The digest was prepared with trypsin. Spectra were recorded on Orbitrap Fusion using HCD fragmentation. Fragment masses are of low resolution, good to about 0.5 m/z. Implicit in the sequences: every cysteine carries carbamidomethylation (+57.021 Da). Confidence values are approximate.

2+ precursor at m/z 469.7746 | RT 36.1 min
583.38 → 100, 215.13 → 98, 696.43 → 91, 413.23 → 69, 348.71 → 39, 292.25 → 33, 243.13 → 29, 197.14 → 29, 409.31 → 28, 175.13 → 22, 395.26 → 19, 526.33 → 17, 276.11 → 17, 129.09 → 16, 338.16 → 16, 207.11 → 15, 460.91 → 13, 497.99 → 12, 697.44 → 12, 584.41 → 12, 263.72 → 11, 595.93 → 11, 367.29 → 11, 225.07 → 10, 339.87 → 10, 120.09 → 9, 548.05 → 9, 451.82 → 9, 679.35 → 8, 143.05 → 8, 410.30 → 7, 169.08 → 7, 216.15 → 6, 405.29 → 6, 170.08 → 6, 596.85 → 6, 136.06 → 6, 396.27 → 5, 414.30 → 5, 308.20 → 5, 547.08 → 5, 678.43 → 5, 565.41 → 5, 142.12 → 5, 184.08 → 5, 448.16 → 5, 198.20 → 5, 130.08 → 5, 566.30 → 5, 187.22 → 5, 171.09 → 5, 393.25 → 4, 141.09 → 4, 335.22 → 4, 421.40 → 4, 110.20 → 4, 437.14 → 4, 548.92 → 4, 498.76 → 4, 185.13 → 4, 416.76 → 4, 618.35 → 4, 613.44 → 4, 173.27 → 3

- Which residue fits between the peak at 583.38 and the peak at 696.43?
  Here the gap is 113.05, a match for leucine or isoleucine (L/I) with its residue mass of 113.08.

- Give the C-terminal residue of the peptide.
  Arginine (R)

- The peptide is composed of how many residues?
  8 amino acid residues.

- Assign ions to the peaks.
  175.13 y1 +R | 276.11 y2 +T | 263.72 y4^2 +IH | 583.38 y5 +G | 292.25 y5^2 | 696.43 y6 +L | 348.71 y6^2 | 405.29 y7^2 +I | 243.13 b2 +EI | 565.41 y5-H2O | 678.43 y6-H2O | 679.35 y6-NH3 | 339.87 y6-H2O^2 | 225.07 b2-H2O | 338.16 b3-H2O | 215.13 a2 | 395.26 b4-H2O or y3-H2O | 413.23 y3 or b4 | 526.33 y4 or b5 | 460.91 precursor-H2O^2 | 110.20 H immonium | 584.41 y5 iso1 | 697.44 y6 iso1

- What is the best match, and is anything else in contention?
  1. EILGIHTR (0.99)